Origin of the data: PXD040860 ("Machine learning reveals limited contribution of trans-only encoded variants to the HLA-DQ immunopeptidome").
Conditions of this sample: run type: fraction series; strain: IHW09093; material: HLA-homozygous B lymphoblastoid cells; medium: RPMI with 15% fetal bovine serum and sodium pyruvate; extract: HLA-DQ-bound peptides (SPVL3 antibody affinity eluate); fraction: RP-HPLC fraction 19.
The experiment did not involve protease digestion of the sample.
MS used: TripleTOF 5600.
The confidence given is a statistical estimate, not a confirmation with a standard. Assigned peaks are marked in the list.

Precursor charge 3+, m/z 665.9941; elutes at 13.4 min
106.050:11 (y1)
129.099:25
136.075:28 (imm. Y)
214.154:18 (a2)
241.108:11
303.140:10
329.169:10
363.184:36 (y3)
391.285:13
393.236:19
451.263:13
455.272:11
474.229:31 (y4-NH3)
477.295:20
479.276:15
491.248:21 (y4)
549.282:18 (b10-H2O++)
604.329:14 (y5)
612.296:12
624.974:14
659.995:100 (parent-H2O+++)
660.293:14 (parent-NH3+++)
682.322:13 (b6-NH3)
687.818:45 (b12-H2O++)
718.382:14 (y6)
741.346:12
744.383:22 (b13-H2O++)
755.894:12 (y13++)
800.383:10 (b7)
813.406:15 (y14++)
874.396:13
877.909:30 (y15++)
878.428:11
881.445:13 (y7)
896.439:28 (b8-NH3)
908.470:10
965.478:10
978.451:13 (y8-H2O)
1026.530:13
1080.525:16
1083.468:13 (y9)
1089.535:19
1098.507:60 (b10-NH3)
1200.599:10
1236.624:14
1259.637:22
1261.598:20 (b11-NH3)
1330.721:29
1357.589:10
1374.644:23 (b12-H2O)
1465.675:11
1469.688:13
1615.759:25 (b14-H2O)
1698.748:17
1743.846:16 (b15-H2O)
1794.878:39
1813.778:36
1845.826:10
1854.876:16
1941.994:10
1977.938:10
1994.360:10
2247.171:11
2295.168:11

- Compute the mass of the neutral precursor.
  1994.960 Da, obtained as 3 × (m/z − 1.00728).

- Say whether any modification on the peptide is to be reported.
  No modification to report.

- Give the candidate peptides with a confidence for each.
  QLEDGRTLSDYNIQKES
P(correct): 99%
Next best: nothing close